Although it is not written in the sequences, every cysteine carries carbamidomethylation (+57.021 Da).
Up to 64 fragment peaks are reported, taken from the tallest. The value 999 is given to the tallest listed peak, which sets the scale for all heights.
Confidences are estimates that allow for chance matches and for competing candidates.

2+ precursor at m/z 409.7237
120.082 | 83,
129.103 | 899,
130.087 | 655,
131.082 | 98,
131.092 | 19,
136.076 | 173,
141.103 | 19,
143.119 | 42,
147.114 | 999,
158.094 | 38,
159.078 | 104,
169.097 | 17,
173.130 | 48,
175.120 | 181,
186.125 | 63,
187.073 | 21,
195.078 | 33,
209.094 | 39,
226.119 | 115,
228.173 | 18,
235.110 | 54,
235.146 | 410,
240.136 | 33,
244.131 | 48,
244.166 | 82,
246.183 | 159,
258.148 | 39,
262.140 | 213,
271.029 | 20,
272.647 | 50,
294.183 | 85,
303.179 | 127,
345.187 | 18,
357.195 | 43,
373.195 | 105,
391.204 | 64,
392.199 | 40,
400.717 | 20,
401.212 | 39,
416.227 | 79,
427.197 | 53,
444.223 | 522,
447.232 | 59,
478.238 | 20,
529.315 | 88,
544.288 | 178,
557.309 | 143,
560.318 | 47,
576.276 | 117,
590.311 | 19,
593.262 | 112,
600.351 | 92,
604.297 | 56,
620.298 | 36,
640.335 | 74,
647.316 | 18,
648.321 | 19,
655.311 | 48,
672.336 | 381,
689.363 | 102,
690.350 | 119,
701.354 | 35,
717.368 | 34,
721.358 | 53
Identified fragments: 147.114 [y1]; 262.140 [y2]; 444.223 [b4]; 557.309 [b5]; 672.336 [b6]; 129.103 [y1-H2O]; 130.087 [y1-NH3]; 244.131 [y2-H2O]; 427.197 [b4-NH3]; 655.311 [b6-NH3]; 416.227 [a4]; 529.315 [a5]; 400.717 [p-H2O(2+)]; 401.212 [p-NH3(2+)]; 131.092 [y1-NH3 iso1]
Likeliest peptide: RGTEIDK
Chance of being right: 0.80

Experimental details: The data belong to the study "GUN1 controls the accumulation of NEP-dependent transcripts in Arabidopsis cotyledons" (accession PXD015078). Origin (species): Arabidopsis thaliana. Recorded for this sample: strain: Col-0; genotype: wild type; material: seedlings (cotyledons); treatment: lincomycin; time: 6 days after sowing; extract: soluble protein fraction. Proteolysis: trypsin. What were the spectra measured on? Q Exactive.